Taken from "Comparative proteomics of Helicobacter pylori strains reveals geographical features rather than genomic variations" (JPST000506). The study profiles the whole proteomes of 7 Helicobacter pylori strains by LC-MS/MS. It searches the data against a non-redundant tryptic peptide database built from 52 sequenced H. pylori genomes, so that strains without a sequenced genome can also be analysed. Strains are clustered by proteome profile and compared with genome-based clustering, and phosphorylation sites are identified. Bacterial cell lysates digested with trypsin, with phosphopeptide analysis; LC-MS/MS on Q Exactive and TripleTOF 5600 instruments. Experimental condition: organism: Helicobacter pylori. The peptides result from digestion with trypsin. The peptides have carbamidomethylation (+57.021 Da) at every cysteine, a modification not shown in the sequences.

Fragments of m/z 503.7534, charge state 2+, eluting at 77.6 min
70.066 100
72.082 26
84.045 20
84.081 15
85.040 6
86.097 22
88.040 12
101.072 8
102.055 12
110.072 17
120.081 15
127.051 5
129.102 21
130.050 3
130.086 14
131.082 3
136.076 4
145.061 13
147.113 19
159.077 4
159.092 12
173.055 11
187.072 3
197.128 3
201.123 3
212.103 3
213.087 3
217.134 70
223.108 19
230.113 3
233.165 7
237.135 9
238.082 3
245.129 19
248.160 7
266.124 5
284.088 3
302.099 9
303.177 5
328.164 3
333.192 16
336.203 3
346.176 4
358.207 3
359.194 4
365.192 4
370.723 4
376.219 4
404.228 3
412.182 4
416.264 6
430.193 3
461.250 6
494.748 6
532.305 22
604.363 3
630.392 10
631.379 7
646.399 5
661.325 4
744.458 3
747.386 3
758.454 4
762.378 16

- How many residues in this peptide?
  Number of residues: 9.

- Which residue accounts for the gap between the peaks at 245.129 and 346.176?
  Observed difference: 101.047. Matching residue: threonine (T). Residue mass: 101.048.

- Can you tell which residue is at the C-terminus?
  It is lysine (K).

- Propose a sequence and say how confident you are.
  PFTEAGAWK
Estimated probability: 0.99
Runners-up: none found

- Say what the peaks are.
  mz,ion
70.066,imm(P)
84.045,imm(E-H2O)
84.081,imm(K-NH3)
102.055,imm(E)
120.081,imm(F)
129.102,y1-H2O
130.086,y1-NH3
147.113,y1
159.092,imm(W)
217.134,a2
245.129,b2
328.164,b3-H2O
333.192,y2
346.176,b3
404.228,y3
461.250,y4
494.748,precursor-H2O++
661.325,y6
762.378,y7

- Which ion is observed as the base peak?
  Peak at m/z 70.066, assigned imm(P): the immonium ion of proline.

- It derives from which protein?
  tRNA-2-methylthio-N(6)-dimethylallyladenosine synthase (miaB, P56131, Helicobacter pylori), residues 334 to 342.

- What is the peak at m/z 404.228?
  m/z 404.228 represents y3, namely the last 3 residues (AWK), charge 1+.